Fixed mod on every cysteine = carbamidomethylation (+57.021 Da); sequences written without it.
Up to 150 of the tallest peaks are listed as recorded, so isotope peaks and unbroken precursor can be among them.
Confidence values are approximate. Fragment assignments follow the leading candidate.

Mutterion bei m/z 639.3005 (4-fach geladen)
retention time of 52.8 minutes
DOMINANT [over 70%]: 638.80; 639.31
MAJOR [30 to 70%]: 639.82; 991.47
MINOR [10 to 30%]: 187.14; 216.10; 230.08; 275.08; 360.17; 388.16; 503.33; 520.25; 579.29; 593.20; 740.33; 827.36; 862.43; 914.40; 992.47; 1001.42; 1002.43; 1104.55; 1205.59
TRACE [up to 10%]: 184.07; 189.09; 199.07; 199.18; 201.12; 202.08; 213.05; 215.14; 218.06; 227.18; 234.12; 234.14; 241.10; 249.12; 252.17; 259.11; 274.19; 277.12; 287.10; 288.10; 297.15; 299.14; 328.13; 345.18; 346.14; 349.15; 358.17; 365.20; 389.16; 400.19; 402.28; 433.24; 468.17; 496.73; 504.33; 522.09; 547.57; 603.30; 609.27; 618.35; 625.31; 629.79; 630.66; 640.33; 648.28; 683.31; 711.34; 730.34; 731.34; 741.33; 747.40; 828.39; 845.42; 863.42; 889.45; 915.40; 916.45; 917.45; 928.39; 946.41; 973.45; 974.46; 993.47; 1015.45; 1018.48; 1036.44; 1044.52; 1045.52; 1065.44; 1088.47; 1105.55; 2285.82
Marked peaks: 991.47 y8, 862.43 y7, 992.47 y8 isotope, 230.08 b2, 1104.55 y9, 1205.59 y10, 503.33 y4, 202.08 a2, 618.35 y5, 259.11 a3, 863.42 y7 isotope, 249.12 b5-NH3++, 603.30 y10++, 1105.55 y9 isotope, 287.10 b3, 973.45 y8-H2O, 747.40 y6, 402.28 y3, 730.34 b7, 504.33 y4 isotope, 345.18 internal KES, 974.46 y8-H2O isotope, 946.41 b9, 928.39 b9-H2O, 365.20 y6-H2O++, 274.19 y2, 993.47 y8 2nd isotope, 252.17 y4++, 400.19 b8-H2O++, 213.05 b2-NH3
Peptide call: NDGVKESSESTNTTIEDEDTKVR, probability 0.99
Formula: C101H168N30O47
Calculated mass: 2553.1678 Da
Error: +2.0 ppm
Backbone bonds with an ion: 13 of 22
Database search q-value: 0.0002
From protein: Calcium/calmodulin-dependent protein kinase type II subunit alpha (Camk2a, P11798)
Location: 324-346
Taxon: Mus musculus
Observed mass: 2553.173 Da
Order taken from the database: N1-D2, V4-S7, S8-E9, S10-T13, V22-R23

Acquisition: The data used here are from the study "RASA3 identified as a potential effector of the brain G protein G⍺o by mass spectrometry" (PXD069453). The sample originates from Mus musculus. Conditions of this sample: material: whole brain lysate immunoprecipitate; treatment: anti-Gαo IP, GDP; dose: 100 µM nucleotide; extract: gel plug in-gel tryptic digest. Proteins were digested with trypsin. Note that the data were acquired on Q Exactive Plus with HCD fragmentation.